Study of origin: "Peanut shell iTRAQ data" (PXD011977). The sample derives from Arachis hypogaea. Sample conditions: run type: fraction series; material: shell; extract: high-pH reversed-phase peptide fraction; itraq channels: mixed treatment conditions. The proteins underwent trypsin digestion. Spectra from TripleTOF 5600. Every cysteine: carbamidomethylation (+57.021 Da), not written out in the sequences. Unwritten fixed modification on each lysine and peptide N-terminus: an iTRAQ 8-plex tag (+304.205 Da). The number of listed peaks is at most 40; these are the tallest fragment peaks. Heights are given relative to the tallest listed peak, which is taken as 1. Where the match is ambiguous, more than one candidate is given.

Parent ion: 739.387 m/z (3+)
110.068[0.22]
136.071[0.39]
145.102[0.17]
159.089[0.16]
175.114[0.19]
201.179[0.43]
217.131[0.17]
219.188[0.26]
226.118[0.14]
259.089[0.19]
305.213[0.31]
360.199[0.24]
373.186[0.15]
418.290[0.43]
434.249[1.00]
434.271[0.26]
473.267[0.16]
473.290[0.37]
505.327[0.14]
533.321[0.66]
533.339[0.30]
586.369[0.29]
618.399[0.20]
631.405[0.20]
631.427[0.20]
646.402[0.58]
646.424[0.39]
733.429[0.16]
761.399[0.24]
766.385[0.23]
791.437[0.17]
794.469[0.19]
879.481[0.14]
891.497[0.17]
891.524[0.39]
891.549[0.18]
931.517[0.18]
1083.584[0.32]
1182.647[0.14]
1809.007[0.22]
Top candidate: LVNYFESQGISAELWR
Confidence: high
Could also be: none
Modifications: only the fixed ones; Calculated mass: 2215.1580 Da; Intensity explained: 16%; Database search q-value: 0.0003; Species: Arachis hypogaea; Neutral mass: 2215.139 Da
Identified fragments:
  761.399 y(6)
  931.517 y(8)
  418.290 b(1)
  631.405 b(3)
  794.469 b(4)
  159.089 immonium W
  305.213 tag ion